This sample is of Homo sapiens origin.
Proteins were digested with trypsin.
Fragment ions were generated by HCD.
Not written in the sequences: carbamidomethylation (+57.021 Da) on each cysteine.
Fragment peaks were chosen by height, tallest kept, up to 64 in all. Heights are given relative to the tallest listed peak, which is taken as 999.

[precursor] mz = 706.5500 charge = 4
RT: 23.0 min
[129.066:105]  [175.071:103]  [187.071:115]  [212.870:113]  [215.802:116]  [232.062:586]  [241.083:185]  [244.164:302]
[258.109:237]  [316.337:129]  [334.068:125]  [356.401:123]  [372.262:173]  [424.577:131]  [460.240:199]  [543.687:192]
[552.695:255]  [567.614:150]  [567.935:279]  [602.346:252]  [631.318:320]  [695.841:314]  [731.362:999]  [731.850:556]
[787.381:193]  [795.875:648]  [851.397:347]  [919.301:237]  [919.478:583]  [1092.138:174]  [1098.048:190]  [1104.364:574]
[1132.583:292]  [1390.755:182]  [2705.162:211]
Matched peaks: 731.362 y14++ | 795.875 y15++ | 919.478 y8 | 1104.364 b11 | 851.397 y16-NH3++ | 631.318 y12++ | 695.841 y13++ | 244.164 y2 | 1132.583 y11 | 552.695 b11++ | 602.346 y5 | 258.109 internal-EQ | 460.240 y8++ | 787.381 y15-NH3++ | 543.687 b11-H2O++ | 372.262 y3 | 187.071 internal-GE | 175.071 b2
Peptide: SSDSHSDSDGEQEAEEGGVSTETEKPK with an M+1 precursor (0.90)
Chemical formula: C110H172N32O55
Calculated mass: 2821.1646 Da
Backbone bonds with an ion: 11 of 26
Protein's organism: Homo sapiens
Measured neutral mass: 2822.171 Da (M+1 peak)
Residues whose order the peaks leave open: D3-E11, G17-V19, S20-E22, T23-E24, P26-K27